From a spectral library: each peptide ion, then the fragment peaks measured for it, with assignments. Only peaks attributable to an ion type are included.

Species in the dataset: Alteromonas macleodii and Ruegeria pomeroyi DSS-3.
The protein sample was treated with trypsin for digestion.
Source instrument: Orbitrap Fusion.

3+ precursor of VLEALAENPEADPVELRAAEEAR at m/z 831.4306
```text
[157.133, 28] "internal AL-CO"
[158.092, 21] "y1-NH3"
[173.092, 25] "internal EA-CO"
[175.119, 169] "y1"
[185.129, 46] "internal AL"
[185.165, 219] "a2"
[199.107, 18] "internal PE-CO"
[201.087, 82] "internal EA"
[213.160, 223] "b2"
[215.138, 20] "internal LE-CO"
[227.102, 32] "internal PE"
[243.133, 61] "internal LE"
[244.092, 23] "internal EN"
[246.156, 260] "y2"
[256.165, 22] "internal ALA"
[296.161, 39] "internal LEA-H2O"
[314.171, 191] "internal LEA"
[315.130, 25] "internal AEN"
[342.202, 133] "b3"
[375.198, 48] "y3"
[385.205, 43] "internal EALA"
[395.229, 20] "b4-H2O"
[413.167, 52] "internal PEAD"
[413.239, 171] "b4"
[427.253, 36] "internal LEAL"
[458.254, 45] "y8 2+"
[498.327, 28] "a5"
[526.324, 39] "b5"
[569.365, 20] "a6"
[597.361, 28] "b6"
[620.835, 1000] "y11 2+"
[646.315, 27] "y6"
[678.348, 20] "y12 2+"
[713.867, 56] "y13 2+"
[778.387, 34] "y14 2+"
[818.403, 29] "y15-NH3 2+"
[822.432, 44] "b8-H2O"
[823.417, 26] "b8-NH3"
[826.915, 436] "y15 2+"
[875.422, 44] "y16-NH3 2+"
[883.937, 228] "y16 2+"
[915.497, 23] "y8"
[939.448, 41] "y17-H2O 2+"
[948.456, 213] "y17 2+"
[983.976, 326] "y18 2+"
[1027.520, 20] "y9-NH3"
[1040.521, 121] "y19 2+"
[1076.041, 82] "y20 2+"
[1140.556, 80] "y21 2+"
[1141.057, 131] "y21 2+ M+1"
[1188.581, 25] "y22-NH3 2+"
[1223.636, 54] "y11-NH3"
[1240.670, 75] "y11"
```
Match confidence: 90%

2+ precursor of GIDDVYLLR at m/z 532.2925
```text
[157.108, 11] "y1-H2O"
[158.092, 44] "y1-NH3"
[171.113, 321] "b2"
[175.119, 312] "y1"
[187.107, 30] "internal DV-CO"
[199.180, 24] "internal LL-CO"
[203.066, 25] "internal DD-CO"
[215.102, 20] "internal DV"
[227.175, 22] "internal LL"
[229.118, 25] "internal ID"
[231.061, 71] "internal DD"
[235.144, 22] "internal VY-CO"
[249.159, 41] "internal YL-CO"
[263.139, 37] "internal VY"
[271.176, 102] "y2-NH3"
[277.154, 53] "internal YL"
[286.139, 89] "b3"
[288.203, 114] "y2"
[330.129, 139] "internal DDV"
[376.223, 25] "internal VYL"
[378.165, 42] "internal DVY"
[383.154, 16] "b4-H2O"
[384.260, 58] "y3-NH3"
[390.237, 11] "internal YLL"
[401.167, 64] "b4"
[401.286, 171] "y3"
[472.240, 30] "a5"
[491.249, 16] "internal DVYL"
[493.193, 70] "internal DDVY"
[500.235, 14] "b5"
[523.285, 20] "parent-H2O 2+"
[547.323, 47] "y4-NH3"
[564.350, 642] "y4"
[663.417, 481] "y5"
[761.423, 12] "y6-NH3"
[778.445, 360] "y6"
[875.460, 50] "y7-H2O"
[893.471, 1000] "y7"
```
Match confidence: 99%

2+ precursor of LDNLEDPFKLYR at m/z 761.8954
```text
[158.092, 39] "y1-NH3"
[175.119, 227] "y1"
[200.139, 122] "internal NL-CO"
[201.123, 114] "a2"
[215.138, 46] "internal LE-CO"
[217.133, 60] "internal PF-CO"
[228.133, 87] "internal NL"
[229.118, 182] "b2"
[230.077, 96] "internal DN"
[243.132, 27] "internal LE"
[245.129, 58] "internal PF"
[315.170, 46] "a3"
[325.150, 36] "b3-H2O"
[326.134, 36] "b3-NH3"
[338.181, 121] "y2"
[343.161, 449] "b3"
[357.176, 25] "internal NLE"
[358.161, 28] "internal LED"
[373.224, 60] "internal PFK"
[412.244, 79] "y6 2+"
[451.267, 137] "y3"
[469.758, 37] "y7 2+"
[472.203, 58] "internal DNLE"
[486.306, 26] "internal PFKL"
[579.362, 69] "y4"
[585.292, 33] "b5"
[590.821, 53] "y9 2+"
[639.331, 36] "y10-NH3 2+"
[647.842, 106] "y10 2+"
[696.845, 26] "y11-NH3 2+"
[705.356, 68] "y11 2+"
[726.430, 37] "y5"
[753.381, 38] "parent-NH3 2+"
[806.457, 61] "y6-NH3"
[823.481, 1000] "y6"
[920.495, 33] "y7-H2O"
[921.484, 28] "y7-NH3"
[938.509, 232] "y7"
[1049.539, 45] "y8-H2O"
[1067.550, 330] "y8"
[1180.628, 75] "y9"
[1277.656, 29] "y10-NH3"
[1294.683, 51] "y10"
```
Match confidence: 99%

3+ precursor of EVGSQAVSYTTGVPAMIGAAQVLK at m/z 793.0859
```text
[200.102, 113] "internal GAA"
[201.124, 181] "a2"
[211.108, 86] "b2-H2O"
[229.118, 94] "b2"
[260.197, 84] "y2"
[273.119, 52] "internal GSQ"
[287.134, 47] "internal SQA"
[299.172, 73] "internal QAV"
[300.137, 363] "internal PAM"
[328.161, 64] "internal GAAQ"
[344.156, 74] "internal GSQA"
[355.160, 62] "b4-H2O"
[355.199, 71] "internal TGVP"
[413.220, 95] "internal PAMI"
[483.219, 108] "b5-H2O"
[549.820, 291] "y11 2+"
[554.255, 254] "b6-H2O"
[558.359, 126] "y5"
[572.267, 122] "b6"
[653.322, 110] "b7-H2O"
[671.339, 135] "b7"
[686.419, 671] "y7"
[758.365, 44] "b8"
[799.503, 305] "y8"
[930.544, 290] "y9"
[1001.582, 161] "y10"
[1098.633, 1000] "y11"
[1162.536, 104] "b12-H2O"
[1180.547, 70] "b12"
[1279.621, 48] "b13"
```
Match confidence: 99%